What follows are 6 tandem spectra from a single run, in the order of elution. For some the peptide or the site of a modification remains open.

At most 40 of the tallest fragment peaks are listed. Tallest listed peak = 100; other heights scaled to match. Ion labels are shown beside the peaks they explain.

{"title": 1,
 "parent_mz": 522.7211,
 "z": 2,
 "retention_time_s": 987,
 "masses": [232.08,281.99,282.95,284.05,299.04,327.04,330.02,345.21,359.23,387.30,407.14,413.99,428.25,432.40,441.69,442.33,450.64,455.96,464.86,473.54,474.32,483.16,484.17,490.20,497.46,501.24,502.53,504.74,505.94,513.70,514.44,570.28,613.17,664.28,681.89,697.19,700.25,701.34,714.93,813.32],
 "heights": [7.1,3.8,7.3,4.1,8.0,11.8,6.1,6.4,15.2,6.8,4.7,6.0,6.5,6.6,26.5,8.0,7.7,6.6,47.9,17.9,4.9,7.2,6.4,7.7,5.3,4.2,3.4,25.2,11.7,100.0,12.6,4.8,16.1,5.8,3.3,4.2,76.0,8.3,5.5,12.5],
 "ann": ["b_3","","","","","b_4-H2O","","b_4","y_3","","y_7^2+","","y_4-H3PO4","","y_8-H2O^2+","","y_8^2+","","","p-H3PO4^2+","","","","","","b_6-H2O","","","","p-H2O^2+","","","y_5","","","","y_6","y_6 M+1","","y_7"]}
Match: SGSISSS[Phospho]PSR
Certainty: fairly confident
Other candidates: SGSISS[Phospho]SPSR - doubtful
Too few site-determining ions to place the modification firmly.
Modified residues: phosphorylation on S7
Calculated monoisotopic mass: 1043.4285 Da
Bonds covered: 5 of 9
Residues the ladder does not order: S1-G2, S6-S7, P8-R10

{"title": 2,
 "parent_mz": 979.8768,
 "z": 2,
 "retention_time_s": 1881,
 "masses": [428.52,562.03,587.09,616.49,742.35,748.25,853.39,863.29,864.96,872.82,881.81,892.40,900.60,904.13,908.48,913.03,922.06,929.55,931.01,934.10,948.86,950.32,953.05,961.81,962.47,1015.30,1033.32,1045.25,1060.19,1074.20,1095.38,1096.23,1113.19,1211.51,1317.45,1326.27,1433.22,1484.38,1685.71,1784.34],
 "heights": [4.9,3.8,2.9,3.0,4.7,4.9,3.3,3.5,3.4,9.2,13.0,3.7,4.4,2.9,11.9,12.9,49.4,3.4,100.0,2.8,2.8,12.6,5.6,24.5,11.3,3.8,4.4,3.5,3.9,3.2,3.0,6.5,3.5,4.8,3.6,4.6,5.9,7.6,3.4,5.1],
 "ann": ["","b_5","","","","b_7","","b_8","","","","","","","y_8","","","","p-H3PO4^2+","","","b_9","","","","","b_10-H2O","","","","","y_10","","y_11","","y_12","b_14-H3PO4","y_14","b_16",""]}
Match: HGS[Phospho]LSADDSTPDTS[Phospho]PGVR
Certainty: tentative
Other candidates: HGSLS[Phospho]ADDSTPDTS[Phospho]PGVR - doubtful; HGS[Phospho]LSADDST[Phospho]PDTSPGVR - doubtful
Too few site-determining ions to place the modification firmly.

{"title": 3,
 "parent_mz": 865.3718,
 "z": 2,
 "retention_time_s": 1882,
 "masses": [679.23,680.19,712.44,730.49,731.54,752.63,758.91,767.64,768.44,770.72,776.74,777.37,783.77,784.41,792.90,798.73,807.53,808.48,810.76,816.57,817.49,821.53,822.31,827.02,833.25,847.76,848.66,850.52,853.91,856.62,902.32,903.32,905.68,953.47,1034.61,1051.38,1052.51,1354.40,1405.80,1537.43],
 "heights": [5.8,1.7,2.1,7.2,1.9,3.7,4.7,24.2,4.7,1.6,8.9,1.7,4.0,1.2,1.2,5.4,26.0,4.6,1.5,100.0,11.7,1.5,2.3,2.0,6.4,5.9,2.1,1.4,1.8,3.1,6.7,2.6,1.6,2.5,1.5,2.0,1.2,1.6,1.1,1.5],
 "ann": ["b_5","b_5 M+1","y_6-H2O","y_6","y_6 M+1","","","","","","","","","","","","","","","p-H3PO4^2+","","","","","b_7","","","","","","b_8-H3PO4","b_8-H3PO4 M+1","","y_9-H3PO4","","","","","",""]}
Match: [Gln->pyro-Glu]-QRS[Phospho]PFPGS[Phospho]PEQTKK
Certainty: fairly confident
Modified residues: cyclisation to pyroglutamate on the N-terminus, phosphorylation on S3 and phosphorylation on S8
Calculated monoisotopic mass: 1728.7274 Da
Bonds covered: 3 of 13
Residues the ladder does not order: Q1-F5, P6-G7, P9-K14

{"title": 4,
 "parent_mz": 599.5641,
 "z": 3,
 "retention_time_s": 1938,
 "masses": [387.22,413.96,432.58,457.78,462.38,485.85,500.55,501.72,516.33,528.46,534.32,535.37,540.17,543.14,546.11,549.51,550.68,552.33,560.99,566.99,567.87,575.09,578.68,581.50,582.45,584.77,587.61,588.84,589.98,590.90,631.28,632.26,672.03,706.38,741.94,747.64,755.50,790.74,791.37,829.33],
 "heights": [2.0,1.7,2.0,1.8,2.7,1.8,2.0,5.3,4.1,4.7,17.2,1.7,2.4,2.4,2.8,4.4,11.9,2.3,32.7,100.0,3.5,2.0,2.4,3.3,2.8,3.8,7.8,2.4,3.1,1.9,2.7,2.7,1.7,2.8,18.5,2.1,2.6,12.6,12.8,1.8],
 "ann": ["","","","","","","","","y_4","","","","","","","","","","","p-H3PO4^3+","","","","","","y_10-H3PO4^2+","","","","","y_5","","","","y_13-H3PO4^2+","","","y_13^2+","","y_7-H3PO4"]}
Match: SESARGS[Phospho]DS[Phospho]EDEVLR
Certainty: tentative
Other candidates: SES[Phospho]ARGSDS[Phospho]EDEVLR - doubtful; SES[Phospho]ARGS[Phospho]DSEDEVLR - doubtful
Too few site-determining ions to place the modification firmly.

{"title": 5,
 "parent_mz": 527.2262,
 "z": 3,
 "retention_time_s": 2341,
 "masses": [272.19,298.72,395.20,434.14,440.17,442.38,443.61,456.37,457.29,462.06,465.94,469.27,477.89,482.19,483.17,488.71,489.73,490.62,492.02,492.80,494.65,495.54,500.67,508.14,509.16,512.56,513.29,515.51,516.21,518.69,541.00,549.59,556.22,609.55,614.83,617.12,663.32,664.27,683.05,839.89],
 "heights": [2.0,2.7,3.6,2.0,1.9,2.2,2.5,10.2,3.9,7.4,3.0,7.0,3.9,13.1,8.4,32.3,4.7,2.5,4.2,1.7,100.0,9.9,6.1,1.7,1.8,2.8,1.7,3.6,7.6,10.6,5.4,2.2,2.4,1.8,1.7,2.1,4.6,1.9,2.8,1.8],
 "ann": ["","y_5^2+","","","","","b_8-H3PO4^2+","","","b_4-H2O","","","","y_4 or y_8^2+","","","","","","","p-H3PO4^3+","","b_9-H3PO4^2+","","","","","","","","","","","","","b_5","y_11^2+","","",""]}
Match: SS[Phospho]PQHS[Phospho]LSNPLPR
Certainty: tentative
Other candidates: SS[Phospho]PQHSLS[Phospho]NPLPR - doubtful; S[Phospho]SPQHS[Phospho]LSNPLPR - doubtful; S[Phospho]SPQHSLS[Phospho]NPLPR - doubtful
Too few site-determining ions to place the modification firmly.

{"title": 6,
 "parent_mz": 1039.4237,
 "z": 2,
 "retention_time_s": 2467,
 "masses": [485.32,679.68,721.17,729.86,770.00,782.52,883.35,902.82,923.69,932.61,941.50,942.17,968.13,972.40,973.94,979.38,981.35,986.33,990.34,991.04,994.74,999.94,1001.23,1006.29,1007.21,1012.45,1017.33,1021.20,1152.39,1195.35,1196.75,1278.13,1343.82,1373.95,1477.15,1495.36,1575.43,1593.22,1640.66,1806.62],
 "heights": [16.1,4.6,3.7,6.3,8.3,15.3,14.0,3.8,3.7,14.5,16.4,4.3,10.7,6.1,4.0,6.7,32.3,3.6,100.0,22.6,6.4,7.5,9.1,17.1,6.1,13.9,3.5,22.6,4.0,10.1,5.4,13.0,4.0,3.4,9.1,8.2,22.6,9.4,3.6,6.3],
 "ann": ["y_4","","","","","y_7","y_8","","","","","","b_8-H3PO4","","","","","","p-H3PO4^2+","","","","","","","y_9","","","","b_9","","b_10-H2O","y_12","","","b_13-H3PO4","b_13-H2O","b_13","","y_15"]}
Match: RDS[Phospho]ES[Phospho]ESDETPTVPQLK
Certainty: doubtful
Other candidates: RDS[Phospho]ESES[Phospho]DETPTVPQLK - doubtful; RDSES[Phospho]ES[Phospho]DETPTVPQLK - doubtful
Too few site-determining ions to place the modification firmly.

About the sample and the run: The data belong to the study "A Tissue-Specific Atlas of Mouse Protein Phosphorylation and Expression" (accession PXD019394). The sample was obtained from Mus musculus. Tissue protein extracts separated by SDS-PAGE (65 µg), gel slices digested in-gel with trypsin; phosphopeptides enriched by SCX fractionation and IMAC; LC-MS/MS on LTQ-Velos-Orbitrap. Protein digestion was performed with trypsin. Precursor fragmentation: CID. The fragment scans are low resolution (about ±0.5 m/z).